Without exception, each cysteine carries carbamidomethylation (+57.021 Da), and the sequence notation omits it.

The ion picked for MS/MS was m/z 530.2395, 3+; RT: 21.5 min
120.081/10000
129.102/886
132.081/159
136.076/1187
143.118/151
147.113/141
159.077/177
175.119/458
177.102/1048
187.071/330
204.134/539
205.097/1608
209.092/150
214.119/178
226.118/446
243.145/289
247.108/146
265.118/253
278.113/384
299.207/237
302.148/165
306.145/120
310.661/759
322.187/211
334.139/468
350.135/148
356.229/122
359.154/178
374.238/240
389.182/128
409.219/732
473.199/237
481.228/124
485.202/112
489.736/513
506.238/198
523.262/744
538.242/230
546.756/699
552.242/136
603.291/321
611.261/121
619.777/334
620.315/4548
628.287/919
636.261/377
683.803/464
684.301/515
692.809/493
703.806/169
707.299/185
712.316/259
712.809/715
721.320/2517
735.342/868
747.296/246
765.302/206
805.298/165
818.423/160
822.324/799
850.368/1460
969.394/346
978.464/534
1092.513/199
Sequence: FGEYNKDDPNSFR (prob. 99%)
Elemental formula: C70H97N19O24; Calculated monoisotopic mass: 1587.6954 Da; Precursor mass error: +0.8 ppm; Share of listed intensity explained: 85%; Bond coverage: 12 of 12; Neutral mass: 1587.697 Da
Assigned peaks: 120.081 is imm(F); 620.315 is y5; 721.320 is y12++; 205.097 is b2; 850.368 is y7; 136.076 is imm(Y); 177.102 is a2; 628.287 is y10++; 735.342 is y6; 310.661 is y5++; 523.262 is y4; 409.219 is y3; 712.809 is y12-NH3++; 546.756 is y9++; 978.464 is y8; 684.301 is y11-NH3++; 489.736 is y8++; 692.809 is y11++; 334.139 is b3; 683.803 is y11-H2O++; 175.119 is y1; 278.113 is internal-YN; 969.394 is b8; 619.777 is y10-NH3++; 187.071 is internal-GE; 603.291 is y5-NH3; 243.145 is internal-NK; 712.316 is y12-H2O++; 473.199 is internal-NKDD; 538.242 is y9-NH3++; 322.187 is y2; 1092.513 is y9; 506.238 is y4-NH3; 359.154 is internal-KDD; 159.077 is internal-GE-CO; 302.148 is y5-NH3++; 350.135 is internal-GEY; 306.145 is a3; 485.202 is b8++

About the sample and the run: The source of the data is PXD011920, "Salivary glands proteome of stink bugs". Conditions of this sample: material: salivary glands (mature females); extract: soluble protein, trypsin digest. Peptides were produced with trypsin as the protease. The data come from Q Exactive Plus.